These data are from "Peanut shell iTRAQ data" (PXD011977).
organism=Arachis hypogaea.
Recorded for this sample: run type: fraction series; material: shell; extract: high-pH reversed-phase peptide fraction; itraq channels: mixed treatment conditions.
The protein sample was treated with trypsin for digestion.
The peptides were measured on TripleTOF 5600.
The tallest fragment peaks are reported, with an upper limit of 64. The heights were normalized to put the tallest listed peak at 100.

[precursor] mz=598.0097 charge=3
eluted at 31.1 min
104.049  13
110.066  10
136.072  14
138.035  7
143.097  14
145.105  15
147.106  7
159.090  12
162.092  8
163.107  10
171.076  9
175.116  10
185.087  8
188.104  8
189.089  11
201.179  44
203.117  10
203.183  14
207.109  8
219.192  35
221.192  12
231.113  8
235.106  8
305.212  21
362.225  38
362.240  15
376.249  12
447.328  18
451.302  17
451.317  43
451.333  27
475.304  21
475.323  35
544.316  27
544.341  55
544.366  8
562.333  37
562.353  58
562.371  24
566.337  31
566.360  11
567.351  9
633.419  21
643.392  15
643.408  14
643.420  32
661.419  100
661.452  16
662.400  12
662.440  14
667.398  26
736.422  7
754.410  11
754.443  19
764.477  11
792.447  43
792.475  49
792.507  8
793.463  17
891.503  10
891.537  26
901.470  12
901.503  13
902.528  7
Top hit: [iTRAQ8plex]-GISVMVFSTDK[iTRAQ8plex] [very high, 99%]
PTMs: an iTRAQ 8-plex tag on the N-terminus and an iTRAQ 8-plex tag on K11
Formula: C66[13C]14H134N18[15N]2O23S
Mass error: +0.6 ppm
Labelled peaks: 305.212 is whole tag; 362.240 is b1; 447.328 is a2; 451.317 is y1; 475.323 is b2; 544.341 is b3-H2O; 562.353 is b3; 566.337 is y2; 643.408 is b4-H2O; 661.419 is b4; 667.398 is y3; 736.422 is y4-H2O; 754.410 is y4; 792.447 is b5; 891.537 is b6; 901.503 is y5